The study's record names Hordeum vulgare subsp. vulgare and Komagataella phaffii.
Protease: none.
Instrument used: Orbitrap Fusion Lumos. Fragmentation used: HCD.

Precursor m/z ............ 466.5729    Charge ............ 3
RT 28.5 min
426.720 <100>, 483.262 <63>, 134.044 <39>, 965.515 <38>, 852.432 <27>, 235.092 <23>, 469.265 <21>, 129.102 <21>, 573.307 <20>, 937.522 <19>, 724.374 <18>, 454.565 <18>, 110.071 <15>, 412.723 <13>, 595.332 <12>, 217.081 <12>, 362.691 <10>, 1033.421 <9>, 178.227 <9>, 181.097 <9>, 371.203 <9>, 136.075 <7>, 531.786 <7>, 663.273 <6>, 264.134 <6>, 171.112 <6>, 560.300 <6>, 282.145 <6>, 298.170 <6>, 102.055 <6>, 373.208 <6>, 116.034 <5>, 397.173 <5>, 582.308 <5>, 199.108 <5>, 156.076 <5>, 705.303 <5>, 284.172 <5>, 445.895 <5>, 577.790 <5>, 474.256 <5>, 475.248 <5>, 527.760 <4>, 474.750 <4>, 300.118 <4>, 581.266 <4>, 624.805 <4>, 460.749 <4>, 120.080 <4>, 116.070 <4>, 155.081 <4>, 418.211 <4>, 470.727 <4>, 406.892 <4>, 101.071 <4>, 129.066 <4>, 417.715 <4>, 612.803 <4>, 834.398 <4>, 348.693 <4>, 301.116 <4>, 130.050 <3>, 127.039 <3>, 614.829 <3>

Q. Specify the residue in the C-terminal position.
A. The residue is aspartate (D).

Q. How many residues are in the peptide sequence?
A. The peptide has 12 residues.

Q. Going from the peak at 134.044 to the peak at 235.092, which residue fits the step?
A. Gap of 101.048 observed, consistent with residue mass 101.048 for threonine (T).

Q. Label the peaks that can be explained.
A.
m/z 101.071: immonium Q
m/z 102.055: immonium E
m/z 110.071: immonium H
m/z 116.034: y(1)-H2O
m/z 134.044: y(1)
m/z 171.112: int PT-CO
m/z 181.097: int PT-H2O
m/z 199.108: int PT
m/z 217.081: y(2)-H2O
m/z 235.092: y(2)
m/z 298.170: b(5)^2+
m/z 362.691: b(6)^2+
m/z 417.715: b(7)-H2O^2+
m/z 418.211: b(7)-NH3^2+
m/z 426.720: b(7)^2+
m/z 470.727: y(8)^2+
m/z 474.256: b(8)-H2O^2+
m/z 474.750: b(8)-NH3^2+
m/z 475.248: b(8)-NH3^2+ isotope
m/z 483.262: b(8)^2+
m/z 531.786: b(9)^2+
m/z 573.307: b(10)-H2O^2+
m/z 582.308: b(10)^2+
m/z 595.332: b(5)
m/z 724.374: b(6)
m/z 852.432: b(7)
m/z 937.522: a(8)
m/z 965.515: b(8)

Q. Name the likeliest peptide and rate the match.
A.
- ISRTHEQLPTTD (confidence 0.99)

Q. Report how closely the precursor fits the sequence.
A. The m/z should be 466.5722 in theory, so the error is +1.6 ppm.

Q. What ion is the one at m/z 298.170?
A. m/z 298.170 is due to b(5)^2+, that is, the first 5 residues (ISRTH), charge 2+.

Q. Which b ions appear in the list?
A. b5, b6, b7, b8, b9 and b10.

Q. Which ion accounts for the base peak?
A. m/z 426.720 is due to b(7)^2+, that is, the first 7 residues (ISRTHEQ), charge 2+.